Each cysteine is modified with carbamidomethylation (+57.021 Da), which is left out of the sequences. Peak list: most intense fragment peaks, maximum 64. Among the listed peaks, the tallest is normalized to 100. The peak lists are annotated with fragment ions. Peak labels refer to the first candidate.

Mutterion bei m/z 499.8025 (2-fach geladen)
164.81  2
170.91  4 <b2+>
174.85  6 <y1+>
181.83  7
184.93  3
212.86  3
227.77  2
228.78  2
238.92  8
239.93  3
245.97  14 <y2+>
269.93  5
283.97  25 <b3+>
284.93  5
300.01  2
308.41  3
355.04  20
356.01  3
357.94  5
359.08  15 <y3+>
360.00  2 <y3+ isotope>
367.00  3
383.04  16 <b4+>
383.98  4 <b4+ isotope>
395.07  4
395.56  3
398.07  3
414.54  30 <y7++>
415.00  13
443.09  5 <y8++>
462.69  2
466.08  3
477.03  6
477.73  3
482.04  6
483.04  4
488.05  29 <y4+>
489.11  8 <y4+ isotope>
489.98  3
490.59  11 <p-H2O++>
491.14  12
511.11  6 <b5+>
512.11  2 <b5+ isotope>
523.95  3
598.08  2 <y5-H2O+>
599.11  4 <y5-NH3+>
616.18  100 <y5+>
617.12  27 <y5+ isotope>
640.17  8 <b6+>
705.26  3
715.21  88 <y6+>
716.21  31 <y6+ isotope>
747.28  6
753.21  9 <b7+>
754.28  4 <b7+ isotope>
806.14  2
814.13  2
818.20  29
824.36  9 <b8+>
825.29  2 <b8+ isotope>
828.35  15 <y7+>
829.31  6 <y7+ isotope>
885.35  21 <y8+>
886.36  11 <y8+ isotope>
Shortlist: {"IGIVQEIAR": "99%"}
Modifications: none
Chemical formula: C44H79N13O13
Calculated mass: 997.5920 Da
Precursor error: -1.6 ppm
Explained intensity: 74%
Bonds covered: 8 of 8
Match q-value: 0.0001

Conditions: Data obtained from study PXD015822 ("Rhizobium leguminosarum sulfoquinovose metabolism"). The sample material stems from Rhizobium cf. leguminosarum. Sample details: material: whole cell lysate; treatment: sulfoquinovose. Digestion enzyme: trypsin. Acquired on LTQ Orbitrap Elite with CID. Low-resolution MS/MS; allow 0.5 m/z on fragment masses.